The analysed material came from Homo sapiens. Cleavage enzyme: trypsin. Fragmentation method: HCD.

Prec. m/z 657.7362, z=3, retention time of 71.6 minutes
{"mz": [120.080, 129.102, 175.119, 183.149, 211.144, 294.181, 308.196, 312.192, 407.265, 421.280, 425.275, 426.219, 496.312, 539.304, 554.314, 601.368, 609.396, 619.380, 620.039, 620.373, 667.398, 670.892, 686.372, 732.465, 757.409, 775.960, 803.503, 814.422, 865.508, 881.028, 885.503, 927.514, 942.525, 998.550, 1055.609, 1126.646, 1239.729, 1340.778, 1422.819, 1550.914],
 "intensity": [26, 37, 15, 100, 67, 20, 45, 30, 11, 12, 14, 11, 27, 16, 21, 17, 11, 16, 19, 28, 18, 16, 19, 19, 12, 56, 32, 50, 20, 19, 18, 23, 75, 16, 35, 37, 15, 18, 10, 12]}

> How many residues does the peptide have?
18 residues long.

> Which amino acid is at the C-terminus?
It is lysine (K).

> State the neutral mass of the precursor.
The calculation (m/z − 1.00728) × 3 returns 1970.187 Da.

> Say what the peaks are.
183.149	a2
942.525	y8
211.144	b2
775.960	y14(2+)
308.196	b3
1126.646	y10
129.102	y1-H2O
1055.609	y9
312.192	internal PLT
620.373	y11(2+)
496.312	internal PLTLA
120.080	immonium F
554.314	y4
294.181	internal PLT-H2O
732.465	b7
881.028	y16(2+)
620.039	y17(3+)
667.398	y5
885.503	y7
1340.778	y12
670.892	y12(2+)
619.380	internal PPLPLT
1239.729	y11
425.275	internal LPLT
421.280	b4
1550.914	y14
609.396	internal PLTLAL

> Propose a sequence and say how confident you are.
LPPLPLTLALGAFLNHRK
Match probability: 0.99